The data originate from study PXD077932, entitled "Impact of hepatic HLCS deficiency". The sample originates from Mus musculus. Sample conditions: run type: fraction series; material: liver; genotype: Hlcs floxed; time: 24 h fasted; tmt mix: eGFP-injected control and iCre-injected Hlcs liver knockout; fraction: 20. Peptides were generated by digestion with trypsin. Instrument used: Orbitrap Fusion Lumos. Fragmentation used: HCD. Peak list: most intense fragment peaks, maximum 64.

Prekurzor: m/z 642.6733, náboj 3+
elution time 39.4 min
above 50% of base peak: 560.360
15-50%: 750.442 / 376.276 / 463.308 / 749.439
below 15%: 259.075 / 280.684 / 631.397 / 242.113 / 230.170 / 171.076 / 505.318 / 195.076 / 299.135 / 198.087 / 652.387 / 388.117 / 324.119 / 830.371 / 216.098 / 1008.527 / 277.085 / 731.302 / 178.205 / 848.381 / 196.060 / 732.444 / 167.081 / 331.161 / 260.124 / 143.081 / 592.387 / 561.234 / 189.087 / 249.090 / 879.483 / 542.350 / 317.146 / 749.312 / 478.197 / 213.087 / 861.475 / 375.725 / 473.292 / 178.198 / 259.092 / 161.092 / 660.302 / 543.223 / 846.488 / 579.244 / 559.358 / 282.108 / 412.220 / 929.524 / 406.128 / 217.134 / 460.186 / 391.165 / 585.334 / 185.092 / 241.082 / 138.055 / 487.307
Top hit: STAAM[Oxidation]TSTVLTNTAPSK[TMT6plex]
Conf.: high, 99%
PTMs: oxidation on M5 and a TMT 6/10/11-plex tag on K17
Bond coverage: 11 of 16
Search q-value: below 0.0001
Protein: Mitochondrial antiviral-signaling protein (Mavs, Q8VCF0)
Position in protein: 309-325
Organism: Mus musculus
Observed mass: 1924.998 Da
Order not shown by the fragments: S1-T2, S7-T11
Annotation:
mz,ion
143.081,int. AA
161.092,a2
167.081,int. PS-H2O
171.076,b2-H2O
185.092,int. PS
189.087,b2
198.087,int. TN-H2O
216.098,int. TN
230.170,whole tag
242.113,b3-H2O
249.090,int. M[Oxidation]T
260.124,b3
280.684,y3++
299.135,int. TNT-H2O
317.146,int. TNT
331.161,b4
376.276,y1
391.165,int. TAAM[Oxidation]
460.186,b5-H2O
463.308,y2
478.197,b5
542.350,y3-H2O
560.360,y3
561.234,b6-H2O
579.244,b6
631.397,y4
732.444,y5
749.312,b8-H2O
846.488,y6
848.381,b9-H2O
929.524,y7-H2O